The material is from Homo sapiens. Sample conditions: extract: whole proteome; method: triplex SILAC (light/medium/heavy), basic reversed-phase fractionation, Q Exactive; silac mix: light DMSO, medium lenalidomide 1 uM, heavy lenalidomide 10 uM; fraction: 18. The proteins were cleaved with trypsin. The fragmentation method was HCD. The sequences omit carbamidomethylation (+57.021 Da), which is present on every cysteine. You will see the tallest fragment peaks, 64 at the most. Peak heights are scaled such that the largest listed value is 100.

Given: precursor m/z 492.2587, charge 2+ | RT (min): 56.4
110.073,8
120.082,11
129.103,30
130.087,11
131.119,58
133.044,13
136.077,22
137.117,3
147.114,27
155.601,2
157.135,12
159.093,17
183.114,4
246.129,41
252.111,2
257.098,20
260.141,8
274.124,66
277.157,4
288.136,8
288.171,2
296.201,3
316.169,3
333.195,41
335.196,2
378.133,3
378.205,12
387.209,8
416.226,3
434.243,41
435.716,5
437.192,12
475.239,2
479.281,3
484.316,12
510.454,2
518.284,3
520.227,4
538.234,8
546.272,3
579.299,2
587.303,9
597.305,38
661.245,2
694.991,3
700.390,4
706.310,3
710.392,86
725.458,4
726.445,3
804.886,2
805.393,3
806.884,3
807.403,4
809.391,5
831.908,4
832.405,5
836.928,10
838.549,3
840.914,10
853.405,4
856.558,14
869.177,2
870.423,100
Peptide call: ICLYTWK (99%)
Modifications: only the fixed ones
Chemical formula: C47H70N10O11S
Monoisotopic mass: 982.4946 Da
Precursor error: +8.4 ppm
Species: Homo sapiens
Stretches of unproven order: none
Labelled peaks: 129.103 y1-H2O, 130.087 y1-NH3, 133.044 imm C(cam), 136.077 imm Y, 147.114 y1, 159.093 imm W, 246.129 a2, 260.141 internal TW-CO, 274.124 b2, 277.157 internal LY, 288.136 internal TW, 316.169 y2-NH3, 333.195 y2, 378.205 internal LYT, 387.209 b3, 434.243 y3, 435.716 y6++, 437.192 internal CLY, 538.234 internal CLYT, 579.299 y4-H2O, 597.305 y4, 710.392 y5, 853.405 y6-NH3, 870.423 y6